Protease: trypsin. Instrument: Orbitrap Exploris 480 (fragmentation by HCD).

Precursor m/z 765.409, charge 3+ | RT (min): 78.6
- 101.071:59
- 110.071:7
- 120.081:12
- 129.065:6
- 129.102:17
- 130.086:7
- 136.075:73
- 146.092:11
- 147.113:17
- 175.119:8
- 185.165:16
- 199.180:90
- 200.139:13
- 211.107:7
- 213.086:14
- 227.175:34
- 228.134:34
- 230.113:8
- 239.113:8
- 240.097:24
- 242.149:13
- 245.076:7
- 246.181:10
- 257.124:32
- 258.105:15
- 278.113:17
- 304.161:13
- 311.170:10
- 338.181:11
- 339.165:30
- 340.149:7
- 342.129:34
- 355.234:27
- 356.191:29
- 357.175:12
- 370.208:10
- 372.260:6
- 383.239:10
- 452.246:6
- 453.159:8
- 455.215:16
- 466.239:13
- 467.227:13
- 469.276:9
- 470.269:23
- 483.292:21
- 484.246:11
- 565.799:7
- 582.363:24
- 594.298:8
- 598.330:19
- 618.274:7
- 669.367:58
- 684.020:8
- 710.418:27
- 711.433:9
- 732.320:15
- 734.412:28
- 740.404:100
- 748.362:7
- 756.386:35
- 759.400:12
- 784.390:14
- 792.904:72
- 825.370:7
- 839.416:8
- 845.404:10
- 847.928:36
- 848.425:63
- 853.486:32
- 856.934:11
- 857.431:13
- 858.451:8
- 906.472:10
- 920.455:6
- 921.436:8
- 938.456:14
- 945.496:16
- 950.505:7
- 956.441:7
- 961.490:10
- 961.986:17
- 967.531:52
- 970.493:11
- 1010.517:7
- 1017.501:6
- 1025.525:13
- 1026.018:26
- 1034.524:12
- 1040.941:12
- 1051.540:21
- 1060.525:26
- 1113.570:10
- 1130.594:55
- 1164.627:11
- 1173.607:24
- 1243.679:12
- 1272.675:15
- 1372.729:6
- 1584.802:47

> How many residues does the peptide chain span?
Its length is 20 residues.

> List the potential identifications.
IIQQVQPDEIYNLAAQSHVK
Estimated probability: 99%
Other contenders: n/a

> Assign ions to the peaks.
imm(Q): 101.071
imm(H): 110.071
y1-H2O: 129.102
y1-NH3: 130.086
imm(Y): 136.075
y1: 147.113
a2: 199.180
int(QV-CO): 200.139
int(PD): 213.086
b2: 227.175
int(QV): 228.134
int(IQ): 242.149
int(DE): 245.076
y2: 246.181
int(QQ): 257.124
int(YN): 278.113
int(PDE): 342.129
b3: 355.234
int(QQV): 356.191
int(IQQ): 370.208
y3: 383.239
int(PDEI): 455.215
int(IQQV): 469.276
y4: 470.269
b4: 483.292
y10++: 565.799
b5: 582.363
y5: 598.330
int(PDEIY): 618.274
y6: 669.367
b6: 710.418
int(PDEIYN): 732.320
y7: 740.404
parent-H2O+++: 759.400
y14-NH3++: 784.390
y14++: 792.904
y15-H2O++: 847.928
y15-NH3++: 848.425
y8: 853.486
y15++: 856.934
y15++ M+1: 857.431
y16++: 906.472
y9-NH3: 950.505
y17-H2O++: 961.490
y17-NH3++: 961.986
y9: 967.531
y17++: 970.493
y18-H2O++: 1025.525
y18-NH3++: 1026.018
y18++: 1034.524
b9: 1051.540
y10-NH3: 1113.570
y10: 1130.594
b10: 1164.627
y11: 1243.679
y12: 1372.729
y14: 1584.802

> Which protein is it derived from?
GDP-mannose 4,6-dehydratase (gmd, Q8A8E3, Bacteroides thetaiotaomicron), residues 77 to 96; number of other genes with the same peptide: 5.

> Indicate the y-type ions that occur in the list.
y1, y2, y3, y4, y5, y6, y7, y8, y9, y10, y11, y12, y14, y15, y16, y17 and y18.

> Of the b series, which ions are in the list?
b2, b3, b4, b5, b6, b9 and b10.